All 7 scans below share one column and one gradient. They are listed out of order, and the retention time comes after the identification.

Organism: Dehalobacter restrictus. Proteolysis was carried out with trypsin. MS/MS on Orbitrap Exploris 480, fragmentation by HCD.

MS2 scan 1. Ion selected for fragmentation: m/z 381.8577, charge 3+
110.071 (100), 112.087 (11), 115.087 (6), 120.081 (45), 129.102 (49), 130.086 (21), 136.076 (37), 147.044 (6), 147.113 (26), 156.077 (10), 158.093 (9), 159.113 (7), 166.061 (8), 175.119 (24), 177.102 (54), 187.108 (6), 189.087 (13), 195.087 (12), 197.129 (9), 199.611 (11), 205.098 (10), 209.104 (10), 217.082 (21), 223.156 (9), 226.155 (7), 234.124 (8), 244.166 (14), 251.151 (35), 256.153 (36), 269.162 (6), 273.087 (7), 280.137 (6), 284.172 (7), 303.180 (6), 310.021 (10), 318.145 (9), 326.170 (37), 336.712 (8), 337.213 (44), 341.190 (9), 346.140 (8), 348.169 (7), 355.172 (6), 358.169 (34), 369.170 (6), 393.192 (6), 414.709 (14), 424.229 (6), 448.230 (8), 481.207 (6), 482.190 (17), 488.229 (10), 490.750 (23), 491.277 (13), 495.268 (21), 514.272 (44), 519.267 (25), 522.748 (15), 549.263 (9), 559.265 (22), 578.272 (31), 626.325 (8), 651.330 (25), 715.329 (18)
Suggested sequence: VSEIHGM(ox)AQR
Confidence: 99%
Not ruled out: nothing close
Identified fragments:
175.119: y1
303.180: y2
578.272: y5
715.329: y6
358.169: y6++
414.709: y7++
522.748: y9++
187.108: b2
158.093: y1-NH3
514.272: y5-CH4SO
651.330: y6-CH4SO
326.170: y6-CH4SO++
490.750: y9-CH4SO++
159.113: a2
110.071: imm H
112.087: imm R-NH3
RT: 30.1 min

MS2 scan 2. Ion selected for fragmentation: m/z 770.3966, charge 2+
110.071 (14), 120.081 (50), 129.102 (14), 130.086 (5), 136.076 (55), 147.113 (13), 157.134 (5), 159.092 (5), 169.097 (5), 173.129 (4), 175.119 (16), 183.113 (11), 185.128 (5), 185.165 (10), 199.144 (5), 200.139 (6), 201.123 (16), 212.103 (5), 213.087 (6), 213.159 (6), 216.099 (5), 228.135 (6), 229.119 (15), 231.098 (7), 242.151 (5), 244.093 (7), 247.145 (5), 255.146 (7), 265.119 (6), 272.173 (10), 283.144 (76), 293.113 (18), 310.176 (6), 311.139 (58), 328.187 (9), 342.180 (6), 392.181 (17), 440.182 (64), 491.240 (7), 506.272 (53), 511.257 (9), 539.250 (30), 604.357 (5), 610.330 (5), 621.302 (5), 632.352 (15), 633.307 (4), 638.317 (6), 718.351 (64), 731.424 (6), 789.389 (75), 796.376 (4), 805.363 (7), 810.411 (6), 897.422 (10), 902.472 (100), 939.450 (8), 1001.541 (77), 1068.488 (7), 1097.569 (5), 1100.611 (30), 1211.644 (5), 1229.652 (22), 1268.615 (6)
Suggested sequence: FYEVVIAPDFSPR
Confidence: 99%
Not ruled out: nothing close
Identified fragments:
175.119: y1
272.173: y2
506.272: y4
621.302: y5
718.351: y6
789.389: y7
902.472: y8
1001.541: y9
1100.611: y10
1229.652: y11
311.139: b2
440.182: b3
539.250: b4
638.317: b5
1268.615: b11
255.146: y2-NH3
342.180: y3-NH3
1211.644: y11-H2O
283.144: a2
511.257: a4
157.134: IA-CO internal
169.097: AP internal
185.128: IA internal
185.165: VI-CO internal
199.144: VV internal
201.123: EV-CO internal
213.087: PD internal
213.159: VI internal
229.119: EV internal
265.119: YE-CO internal
293.113: YE internal
310.176: EVV-H2O internal
328.187: EVV internal
392.181: YEV internal
120.081: imm F
136.076: imm Y
RT: 68.8 min

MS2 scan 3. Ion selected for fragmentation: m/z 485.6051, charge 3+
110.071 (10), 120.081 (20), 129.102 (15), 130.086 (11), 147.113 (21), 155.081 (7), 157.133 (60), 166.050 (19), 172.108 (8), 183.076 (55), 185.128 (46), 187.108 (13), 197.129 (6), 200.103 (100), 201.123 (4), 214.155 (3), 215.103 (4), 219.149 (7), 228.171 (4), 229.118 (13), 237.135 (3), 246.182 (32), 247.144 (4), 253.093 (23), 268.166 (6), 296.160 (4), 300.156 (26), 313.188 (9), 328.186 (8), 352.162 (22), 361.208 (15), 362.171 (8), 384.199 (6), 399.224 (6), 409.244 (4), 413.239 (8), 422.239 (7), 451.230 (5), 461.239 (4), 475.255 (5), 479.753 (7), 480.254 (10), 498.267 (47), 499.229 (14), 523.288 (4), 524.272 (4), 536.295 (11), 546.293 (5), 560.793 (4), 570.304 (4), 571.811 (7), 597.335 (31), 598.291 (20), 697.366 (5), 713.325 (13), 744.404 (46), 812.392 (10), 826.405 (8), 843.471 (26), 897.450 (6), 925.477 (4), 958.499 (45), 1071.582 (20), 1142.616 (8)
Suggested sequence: AQLALDVFVHDVK
Confidence: 99%
Not ruled out: nothing close
Identified fragments:
147.113: y1
246.182: y2
361.208: y3
498.267: y4
597.335: y5
744.404: y6
843.471: y7
422.239: y7++
958.499: y8
479.753: y8++
1071.582: y9
536.295: y9++
1142.616: y10
571.811: y10++
200.103: b2
313.188: b3
129.102: y1-H2O
130.086: y1-NH3
228.171: y2-H2O
480.254: y4-H2O
413.239: y7-H2O++
183.076: b2-NH3
296.160: b3-NH3
172.108: a2
157.133: LA-CO internal
185.128: LA internal
187.108: DV-CO internal
201.123: LD-CO internal
215.103: DV internal
219.149: VF-CO internal
229.118: LD internal
237.135: VH internal
247.144: VF internal
253.093: HD internal
300.156: ALD internal
328.186: LDV internal
352.162: VHD internal
362.171: DVF internal
399.224: ALDV internal
451.230: VHDV internal
461.239: DVFV internal
475.255: LDVF internal
499.229: FVHD internal
110.071: imm H
120.081: imm F
RT: 64.2 min

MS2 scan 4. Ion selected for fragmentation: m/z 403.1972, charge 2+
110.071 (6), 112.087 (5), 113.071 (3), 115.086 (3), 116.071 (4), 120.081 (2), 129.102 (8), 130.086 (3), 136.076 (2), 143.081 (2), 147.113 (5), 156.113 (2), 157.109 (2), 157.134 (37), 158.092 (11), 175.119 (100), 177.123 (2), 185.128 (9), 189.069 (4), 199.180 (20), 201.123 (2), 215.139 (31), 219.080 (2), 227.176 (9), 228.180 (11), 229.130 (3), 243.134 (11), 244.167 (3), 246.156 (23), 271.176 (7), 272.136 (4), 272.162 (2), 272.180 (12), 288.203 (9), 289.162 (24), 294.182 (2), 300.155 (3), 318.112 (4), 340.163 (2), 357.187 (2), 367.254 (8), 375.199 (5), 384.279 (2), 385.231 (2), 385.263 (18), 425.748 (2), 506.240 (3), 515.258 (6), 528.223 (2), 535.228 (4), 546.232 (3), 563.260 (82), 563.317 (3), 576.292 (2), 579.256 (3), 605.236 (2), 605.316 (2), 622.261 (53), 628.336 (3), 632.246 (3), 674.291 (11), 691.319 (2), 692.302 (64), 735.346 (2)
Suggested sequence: IEGMEAR
Confidence: 99%
Not ruled out: nothing close
Identified fragments:
175.119: y1
246.156: y2
375.199: y3
506.240: y4
563.260: y5
692.302: y6
243.134: b2
300.155: b3
157.109: y1-H2O
158.092: y1-NH3
229.130: y2-NH3
357.187: y3-H2O
546.232: y5-NH3
674.291: y6-H2O
215.139: a2
272.162: a3
189.069: GM internal
318.112: EGM internal
112.087: imm R-NH3
RT: 37.1 min

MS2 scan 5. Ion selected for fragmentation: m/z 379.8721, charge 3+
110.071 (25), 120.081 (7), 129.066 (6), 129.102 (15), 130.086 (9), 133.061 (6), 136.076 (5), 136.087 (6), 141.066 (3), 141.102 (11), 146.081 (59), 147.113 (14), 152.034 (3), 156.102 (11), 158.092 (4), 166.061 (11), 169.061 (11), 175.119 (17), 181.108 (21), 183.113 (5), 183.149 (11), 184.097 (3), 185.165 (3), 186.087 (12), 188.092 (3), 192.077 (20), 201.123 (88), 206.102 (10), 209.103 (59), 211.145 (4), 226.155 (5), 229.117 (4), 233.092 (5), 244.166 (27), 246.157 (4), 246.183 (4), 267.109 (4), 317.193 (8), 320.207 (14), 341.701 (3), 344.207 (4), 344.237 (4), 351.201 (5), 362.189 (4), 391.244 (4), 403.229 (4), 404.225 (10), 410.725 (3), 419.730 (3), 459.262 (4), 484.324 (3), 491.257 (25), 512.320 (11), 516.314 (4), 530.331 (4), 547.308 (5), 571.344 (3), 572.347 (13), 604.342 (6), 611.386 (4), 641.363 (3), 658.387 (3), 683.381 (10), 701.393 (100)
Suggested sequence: DIAHPISSAAR
Confidence: 99%
Not ruled out: nothing close
Identified fragments:
175.119: y1
246.157: y2
317.193: y3
404.225: y4
491.257: y5
604.342: y6
701.393: y7
351.201: y7++
419.730: y8++
229.117: b2
158.092: y1-NH3
683.381: y7-H2O
410.725: y8-H2O++
201.123: a2
181.108: AH-CO internal
183.149: PI-CO internal
209.103: AH internal
211.145: PI internal
110.071: imm H
RT: 42.3 min

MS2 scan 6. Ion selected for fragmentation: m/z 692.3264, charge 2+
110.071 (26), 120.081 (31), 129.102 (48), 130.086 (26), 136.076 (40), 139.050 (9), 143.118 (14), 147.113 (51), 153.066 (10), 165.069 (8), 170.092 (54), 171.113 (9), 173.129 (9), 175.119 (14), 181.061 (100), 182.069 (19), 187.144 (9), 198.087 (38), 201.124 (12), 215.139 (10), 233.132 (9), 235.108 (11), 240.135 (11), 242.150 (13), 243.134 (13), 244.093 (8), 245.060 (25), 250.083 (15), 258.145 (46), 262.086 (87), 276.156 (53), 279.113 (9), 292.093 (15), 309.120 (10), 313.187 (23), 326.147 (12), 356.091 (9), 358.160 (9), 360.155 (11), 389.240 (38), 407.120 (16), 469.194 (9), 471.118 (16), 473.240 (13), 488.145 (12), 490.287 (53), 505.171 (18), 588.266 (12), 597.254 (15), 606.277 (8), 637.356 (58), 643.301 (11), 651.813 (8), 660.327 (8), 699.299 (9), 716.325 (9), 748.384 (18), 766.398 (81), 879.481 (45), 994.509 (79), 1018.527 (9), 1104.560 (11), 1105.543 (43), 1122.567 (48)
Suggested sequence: NM(ox)QDIEFTIEK
Confidence: 99%
Not ruled out: nothing close
Identified fragments:
147.113: y1
276.156: y2
389.240: y3
490.287: y4
637.356: y5
766.398: y6
879.481: y7
994.509: y8
1122.567: y9
262.086: b2
505.171: b4
129.102: y1-H2O
130.086: y1-NH3
258.145: y2-H2O
748.384: y6-H2O
1104.560: y9-H2O
1105.543: y9-NH3
198.087: b2-CH4SO
245.060: b2-NH3
326.147: b3-CH4SO
488.145: b4-NH3
660.327: parent-CH4SO++
187.144: TI-CO internal
215.139: TI internal
243.134: IE internal
244.093: QD internal
358.160: DIE internal
120.081: imm F
RT: 56.5 min

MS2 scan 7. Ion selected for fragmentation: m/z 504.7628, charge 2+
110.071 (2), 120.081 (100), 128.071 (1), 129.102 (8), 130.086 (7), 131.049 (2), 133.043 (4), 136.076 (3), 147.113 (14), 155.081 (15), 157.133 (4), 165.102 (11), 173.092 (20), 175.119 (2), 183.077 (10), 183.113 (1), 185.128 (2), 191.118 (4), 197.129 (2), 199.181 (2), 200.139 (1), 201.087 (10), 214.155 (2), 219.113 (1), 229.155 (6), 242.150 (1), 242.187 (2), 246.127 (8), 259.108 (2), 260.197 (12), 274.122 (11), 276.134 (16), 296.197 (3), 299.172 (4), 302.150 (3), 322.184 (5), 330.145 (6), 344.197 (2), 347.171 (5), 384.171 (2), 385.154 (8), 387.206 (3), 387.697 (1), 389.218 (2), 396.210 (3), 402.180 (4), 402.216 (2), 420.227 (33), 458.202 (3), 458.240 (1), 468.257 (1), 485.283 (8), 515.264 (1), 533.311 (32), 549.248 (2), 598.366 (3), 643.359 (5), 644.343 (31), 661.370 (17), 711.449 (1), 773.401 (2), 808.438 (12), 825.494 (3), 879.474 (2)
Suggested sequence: EAFQIC(cam)LK
Confidence: 99%
Not ruled out: nothing close
Identified fragments:
147.113: y1
260.197: y2
420.227: y3
533.311: y4
661.370: y5
808.438: y6
879.474: y7
201.087: b2
129.102: y1-H2O
130.086: y1-NH3
242.187: y2-H2O
402.216: y3-H2O
644.343: y5-NH3
396.210: y6-NH3++
183.077: b2-H2O
330.145: b3-H2O
458.202: b4-H2O
173.092: a2
191.118: AF-CO internal
214.155: QI-CO internal
219.113: AF internal
242.150: QI internal
246.127: IC(cam)-CO internal
274.122: IC(cam) internal
276.134: FQ internal
347.171: AFQ internal
387.206: IC(cam)L internal
389.218: FQI internal
402.180: QIC(cam) internal
515.264: QIC(cam)L internal
549.248: FQIC(cam) internal
120.081: imm F
133.043: imm C(cam)
RT: 58.4 min